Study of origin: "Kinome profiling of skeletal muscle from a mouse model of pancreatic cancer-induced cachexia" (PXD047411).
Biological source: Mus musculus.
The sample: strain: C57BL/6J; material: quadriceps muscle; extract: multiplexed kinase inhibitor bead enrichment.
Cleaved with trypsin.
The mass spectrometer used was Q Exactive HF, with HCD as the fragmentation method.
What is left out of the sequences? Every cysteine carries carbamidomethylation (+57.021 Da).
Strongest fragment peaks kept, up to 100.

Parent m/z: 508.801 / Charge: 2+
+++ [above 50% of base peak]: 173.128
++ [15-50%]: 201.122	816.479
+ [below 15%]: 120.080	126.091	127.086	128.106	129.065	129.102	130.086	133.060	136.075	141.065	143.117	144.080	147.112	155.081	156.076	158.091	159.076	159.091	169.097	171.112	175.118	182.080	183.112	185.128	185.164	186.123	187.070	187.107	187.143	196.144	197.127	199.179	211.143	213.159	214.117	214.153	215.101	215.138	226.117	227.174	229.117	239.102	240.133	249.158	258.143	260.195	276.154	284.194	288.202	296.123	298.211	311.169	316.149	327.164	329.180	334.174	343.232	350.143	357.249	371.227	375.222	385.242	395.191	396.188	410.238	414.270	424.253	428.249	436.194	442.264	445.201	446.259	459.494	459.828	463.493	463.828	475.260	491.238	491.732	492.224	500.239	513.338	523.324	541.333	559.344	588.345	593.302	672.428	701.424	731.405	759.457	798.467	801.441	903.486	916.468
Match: SIGSIIAVEK
Probability correct: 99%
PTMs: none
Formula: C45H81N11O15
Calculated mass: 1015.5914 Da
Cleavages seen: 8 of 9
Taxon: Mus musculus
Neutral mass: 1015.587 Da
Order not fixed by the main ion series: S1-I2
Fragment matches: 129.102 is y1-H2O | 130.086 is y1-NH3 | 143.117 is internal IG-CO | 147.112 is y1 | 171.112 is internal IG | 173.128 is a2 | 183.112 is b2-H2O | 185.128 is internal IA | 199.179 is internal II-CO | 201.122 is b2 | 227.174 is internal II | 229.117 is internal VE | 240.133 is b3-H2O | 258.143 is b3 | 276.154 is y2 | 284.194 is internal IAV | 298.211 is internal IIA | 327.164 is b4-H2O | 371.227 is y7-H2O^2 | 375.222 is y3 | 385.242 is internal SIIA | 428.249 is y4-H2O | 446.259 is y4 | 541.333 is y5-H2O | 559.344 is y5 | 672.428 is y6 | 759.457 is y7 | 798.467 is y8-H2O | 816.479 is y8